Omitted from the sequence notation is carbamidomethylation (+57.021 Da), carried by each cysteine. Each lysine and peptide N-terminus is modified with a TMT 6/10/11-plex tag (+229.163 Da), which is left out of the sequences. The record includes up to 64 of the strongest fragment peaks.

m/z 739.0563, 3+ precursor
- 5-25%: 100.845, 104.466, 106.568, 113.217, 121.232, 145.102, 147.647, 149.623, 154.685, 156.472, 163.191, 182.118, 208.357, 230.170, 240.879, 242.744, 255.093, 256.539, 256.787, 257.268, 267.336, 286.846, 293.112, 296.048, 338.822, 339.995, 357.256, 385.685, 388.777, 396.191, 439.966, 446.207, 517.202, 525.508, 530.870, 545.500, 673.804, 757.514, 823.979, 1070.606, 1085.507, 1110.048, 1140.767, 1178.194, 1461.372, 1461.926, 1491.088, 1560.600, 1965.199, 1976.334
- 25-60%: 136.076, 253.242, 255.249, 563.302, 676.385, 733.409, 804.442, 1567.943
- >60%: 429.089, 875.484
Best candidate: FADLGAAYEVLSDEEK
Confidence: 0.50
Fragment ions: immonium Y 136.076 | cleaved tag 230.170 | b3+ 563.302 | b4+ 676.385 | b5+ 733.409 | b6+ 804.442 | b7+ 875.484

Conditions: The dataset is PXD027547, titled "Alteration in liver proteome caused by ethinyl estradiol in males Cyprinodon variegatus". Material from Cyprinodon variegatus was analysed. Experimental condition: run type: fraction series; material: liver; sex: male; TMT mix: 5 ethinyl estradiol 100 ng/L pools and 5 solvent control (DMSO) pools; time: 7 days exposure. Enzymatic digestion was performed using trypsin. Analysis was carried out on LTQ Orbitrap Elite.